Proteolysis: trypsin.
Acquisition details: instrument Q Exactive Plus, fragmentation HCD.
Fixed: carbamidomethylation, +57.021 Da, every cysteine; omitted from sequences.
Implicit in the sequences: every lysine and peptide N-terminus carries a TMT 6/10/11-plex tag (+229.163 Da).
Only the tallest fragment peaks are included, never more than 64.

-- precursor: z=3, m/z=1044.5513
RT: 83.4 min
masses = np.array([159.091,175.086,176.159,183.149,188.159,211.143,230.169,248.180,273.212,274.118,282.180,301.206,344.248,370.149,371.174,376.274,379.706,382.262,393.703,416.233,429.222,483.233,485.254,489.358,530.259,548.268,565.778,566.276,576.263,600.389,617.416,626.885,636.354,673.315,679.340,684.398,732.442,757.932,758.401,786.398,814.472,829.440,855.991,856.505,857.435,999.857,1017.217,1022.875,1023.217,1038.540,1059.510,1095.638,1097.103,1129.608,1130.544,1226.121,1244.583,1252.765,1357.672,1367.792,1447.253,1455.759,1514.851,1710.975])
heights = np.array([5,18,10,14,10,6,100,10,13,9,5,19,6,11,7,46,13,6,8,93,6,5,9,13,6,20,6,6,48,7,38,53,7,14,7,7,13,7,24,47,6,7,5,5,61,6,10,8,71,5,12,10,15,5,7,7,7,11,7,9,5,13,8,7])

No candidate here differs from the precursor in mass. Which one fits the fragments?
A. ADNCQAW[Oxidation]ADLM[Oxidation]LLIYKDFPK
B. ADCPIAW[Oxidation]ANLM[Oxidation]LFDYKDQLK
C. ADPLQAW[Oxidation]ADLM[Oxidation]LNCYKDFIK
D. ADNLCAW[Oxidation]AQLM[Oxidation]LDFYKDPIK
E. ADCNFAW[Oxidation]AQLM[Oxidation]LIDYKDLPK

B.

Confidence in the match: 90%
Annotation:
- 376.274: y1+
- 489.358: y2+
- 617.416: y3+
- 732.442: y4+
- 1252.765: y6+
- 626.885: y6++
- 1367.792: y7+
- 684.398: y7++
- 1514.851: y8+
- 757.932: y8++
- 814.472: y9++
- 301.206: b1+
- 416.233: b2+
- 576.263: b3+
- 673.315: b4+
- 786.398: b5+
- 857.435: b6+
- 1059.510: b7+
- 1130.544: b8+
- 1244.583: b9+
- 1357.672: b10+
- 600.389: y3-NH3+
- 1710.975: y10-CH4SO+
- 273.212: a1+
- 548.268: a3+
- 758.401: a5+
- 829.440: a6+
- 1023.217: parent-CH4SO+++
- 1038.540: parent-H2O+++
- 183.149: internal PI-CO
- 211.143: internal PI
- 274.118: internal AW[Oxidation]
- 282.180: internal PIA
- 371.174: internal CPI
- 636.354: internal DYK
- 159.091: Imm-W
- 230.169: intact tag